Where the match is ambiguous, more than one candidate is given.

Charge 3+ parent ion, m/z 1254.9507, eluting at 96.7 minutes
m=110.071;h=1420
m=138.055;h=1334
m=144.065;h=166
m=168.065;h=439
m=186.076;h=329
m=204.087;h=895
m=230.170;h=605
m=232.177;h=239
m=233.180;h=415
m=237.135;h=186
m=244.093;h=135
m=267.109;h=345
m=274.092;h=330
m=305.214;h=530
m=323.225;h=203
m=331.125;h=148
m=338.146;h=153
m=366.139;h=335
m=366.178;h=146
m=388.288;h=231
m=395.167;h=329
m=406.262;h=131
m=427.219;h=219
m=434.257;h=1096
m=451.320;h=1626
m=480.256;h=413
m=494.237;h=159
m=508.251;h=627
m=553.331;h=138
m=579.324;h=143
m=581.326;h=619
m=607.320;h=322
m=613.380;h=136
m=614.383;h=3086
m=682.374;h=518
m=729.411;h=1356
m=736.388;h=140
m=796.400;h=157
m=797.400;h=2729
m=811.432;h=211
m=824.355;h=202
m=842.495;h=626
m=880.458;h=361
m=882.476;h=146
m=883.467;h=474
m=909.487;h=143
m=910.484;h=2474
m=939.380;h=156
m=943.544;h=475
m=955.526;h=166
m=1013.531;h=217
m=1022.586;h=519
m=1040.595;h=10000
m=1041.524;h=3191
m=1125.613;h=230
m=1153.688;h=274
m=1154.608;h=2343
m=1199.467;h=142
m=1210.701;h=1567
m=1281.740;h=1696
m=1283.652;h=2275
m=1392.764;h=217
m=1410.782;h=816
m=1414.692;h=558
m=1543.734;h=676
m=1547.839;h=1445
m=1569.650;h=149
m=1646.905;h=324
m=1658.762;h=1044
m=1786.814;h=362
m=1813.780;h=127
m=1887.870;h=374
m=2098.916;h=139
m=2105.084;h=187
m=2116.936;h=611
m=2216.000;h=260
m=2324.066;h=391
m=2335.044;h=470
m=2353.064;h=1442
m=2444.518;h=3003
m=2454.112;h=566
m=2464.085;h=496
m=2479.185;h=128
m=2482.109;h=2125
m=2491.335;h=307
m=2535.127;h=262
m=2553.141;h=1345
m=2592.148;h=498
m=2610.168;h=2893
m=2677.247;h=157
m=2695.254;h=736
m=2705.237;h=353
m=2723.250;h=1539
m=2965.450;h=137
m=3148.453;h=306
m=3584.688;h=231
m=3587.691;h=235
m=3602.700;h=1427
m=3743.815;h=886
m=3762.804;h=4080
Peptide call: [TMTpro]-EFTDLMIEMEDQTNDVHEAGIPTLDYK[TMTpro], 0.99
Modified residues: a TMTpro tag on the N-terminus and a TMTpro tag on K27
Mass error: +0.0 ppm
Bond coverage: 25 of 26
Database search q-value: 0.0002
Protein: Plexin-B2 (Plxnb2, A6K7K6)
Location: 1255-1281
Protein's organism: Rattus norvegicus
Observed mass: 3761.830 Da
Order not shown by the fragments: N14-D15
Identified fragments:
110.07 → imm(H)
237.14 → internal VH
244.09 → internal DQ
267.11 → internal HE
305.21 → cleaved tag
331.13 → internal TND
338.15 → internal HEA
366.18 → internal VHE
395.17 → internal HEAG
406.26 → a1
427.22 → internal PTLD
434.26 → b1
451.32 → y1
553.33 → a2
581.33 → b2
614.38 → y2
682.37 → b3
729.41 → y3
797.40 → b4
842.50 → y4
910.48 → b5
943.54 → y5
1013.53 → a6
1022.59 → y6-H2O
1040.60 → y6
1041.52 → b6
1153.69 → y7
1154.61 → b7
1210.70 → y8
1281.74 → y9
1283.65 → b8
1392.76 → y10-H2O
1410.78 → y10
1414.69 → b9
1543.73 → b10
1547.84 → y11
1646.91 → y12
1658.76 → b11
1786.81 → b12
1887.87 → b13
2098.92 → b15-H2O
2105.08 → y16
2116.94 → b15
2216.00 → b16
2335.04 → b17-H2O
2353.06 → b17
2454.11 → a18
2464.09 → b18-H2O
2482.11 → b18
2535.13 → b19-H2O
2553.14 → b19
2592.15 → b20-H2O
2610.17 → b20
2695.25 → a21
2705.24 → b21-H2O
2723.25 → b21

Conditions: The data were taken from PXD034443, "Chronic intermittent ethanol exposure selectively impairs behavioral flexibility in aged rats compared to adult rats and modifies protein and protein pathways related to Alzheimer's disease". Sample: Rattus norvegicus. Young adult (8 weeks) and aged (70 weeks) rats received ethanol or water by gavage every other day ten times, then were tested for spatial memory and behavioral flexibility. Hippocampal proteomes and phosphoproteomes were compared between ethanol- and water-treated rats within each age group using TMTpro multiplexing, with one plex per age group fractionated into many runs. Sample conditions: material: hippocampus; time: aged (70 weeks old at start); tmt mix: ethanol gavage and water gavage rats; fraction: 16. Digestion enzyme: trypsin. Instrument used: Q Exactive HF.